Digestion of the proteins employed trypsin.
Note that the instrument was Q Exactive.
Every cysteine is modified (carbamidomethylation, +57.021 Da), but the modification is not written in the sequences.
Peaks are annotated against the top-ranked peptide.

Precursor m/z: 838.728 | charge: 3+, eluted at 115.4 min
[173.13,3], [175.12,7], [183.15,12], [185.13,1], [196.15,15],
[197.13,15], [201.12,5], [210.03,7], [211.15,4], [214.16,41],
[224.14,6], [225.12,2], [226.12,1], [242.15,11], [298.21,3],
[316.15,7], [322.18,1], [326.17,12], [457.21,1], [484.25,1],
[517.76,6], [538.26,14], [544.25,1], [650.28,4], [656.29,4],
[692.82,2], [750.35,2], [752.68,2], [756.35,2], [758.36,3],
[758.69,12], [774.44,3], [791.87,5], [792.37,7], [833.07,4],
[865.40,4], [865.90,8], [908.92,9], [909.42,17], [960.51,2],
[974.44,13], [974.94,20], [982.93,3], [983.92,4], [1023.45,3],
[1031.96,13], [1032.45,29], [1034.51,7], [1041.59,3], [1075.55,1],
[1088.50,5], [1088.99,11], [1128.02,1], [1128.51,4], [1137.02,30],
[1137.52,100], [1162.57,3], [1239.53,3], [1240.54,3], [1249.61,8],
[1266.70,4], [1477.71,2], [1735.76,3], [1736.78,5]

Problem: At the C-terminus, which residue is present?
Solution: Arginine, written R.

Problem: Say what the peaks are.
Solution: 175.12 y1 +R, 538.26 y4 +AYE, 750.35 y6 +PD, 1034.51 y9 +GRA, 517.76 y9++, 756.35 y13++, 791.87 y14++ +A, 865.40 y15++ +F, 908.92 y16++ +S, 974.44 y17++ +M, 1031.96 y18++ +D, 1088.50 y19++ +L, 1137.02 y20++ +P, 758.36 y20+++, 242.15 b2 +QI, 1023.45 y18-NH3++, 1128.02 y20-H2O++, 1128.51 y20-NH3++, 224.14 b2-H2O, 225.12 b2-NH3, 322.18 b3-NH3, 214.16 a2, 326.17 internal PLD, 457.21 internal PLDM, 544.25 internal PLDMS, 792.37 y14++ M+1, 909.42 y16++ M+1, 974.94 y17++ M+1, 1032.45 y18++ M+1, 1088.99 y19++ M+1

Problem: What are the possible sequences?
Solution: QIPLDMSFAQSFDGRAPDAYER
Conf.: 99%